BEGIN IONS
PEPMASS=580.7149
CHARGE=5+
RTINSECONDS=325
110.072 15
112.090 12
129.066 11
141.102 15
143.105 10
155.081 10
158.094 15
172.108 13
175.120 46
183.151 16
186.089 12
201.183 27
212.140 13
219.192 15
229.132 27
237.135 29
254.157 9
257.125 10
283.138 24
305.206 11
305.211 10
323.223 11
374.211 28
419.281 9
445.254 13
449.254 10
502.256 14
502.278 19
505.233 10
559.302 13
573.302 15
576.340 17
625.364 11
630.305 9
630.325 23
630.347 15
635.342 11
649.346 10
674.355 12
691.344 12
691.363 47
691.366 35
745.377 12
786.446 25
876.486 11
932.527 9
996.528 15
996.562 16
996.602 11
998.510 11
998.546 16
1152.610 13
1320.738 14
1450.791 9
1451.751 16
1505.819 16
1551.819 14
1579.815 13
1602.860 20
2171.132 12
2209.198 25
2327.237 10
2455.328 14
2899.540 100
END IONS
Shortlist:
1) [+304.2054]-RDDAPRPGQPGQAPRPIGVGAGAGAAR	firm
Elemental formula: C115[13C]7H203N44[15N]O37; Calculated mass: 2898.5592 Da; Mass error: -7.3 ppm; Backbone bonds with an ion: 15 of 26; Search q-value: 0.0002; Protein match: 40S ribosomal protein S26 (Ahy_A10g050891, A0A445BAT1); Residues: 105-131; Species: Arachis hypogaea; Observed mass: 2898.538 Da
Fragment annotation:
2899.54 → precursor
175.12 → y1
691.37 → b3
374.21 → y4
229.13 → y2-NH3
2209.20 → y24
283.14 → internal PGQ
630.33 → y8
1602.86 → y18
502.28 → y6
576.34 → b2
998.55 → b6-NH3
1451.75 → b11
996.56 → y12
1505.82 → y17
158.09 → y1-NH3
573.30 → y7
1320.74 → y15
1551.82 → a12
2455.33 → b22
1579.82 → b12
445.25 → y5
1152.61 → b8-NH3
2171.13 → b18
745.38 → b4-NH3
625.36 → y14++
129.07 → internal GA
635.34 → b15+++
2327.24 → b20
257.13 → internal GQA
155.08 → internal PG
649.35 → b9++
305.21 → tag ion

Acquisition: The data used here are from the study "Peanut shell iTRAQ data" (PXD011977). Sample from Arachis hypogaea. Conditions of this sample: run type: fraction series; material: shell; extract: high-pH reversed-phase peptide fraction; itraq channels: mixed treatment conditions. The protease used was trypsin. The spectra were recorded on TripleTOF 5600.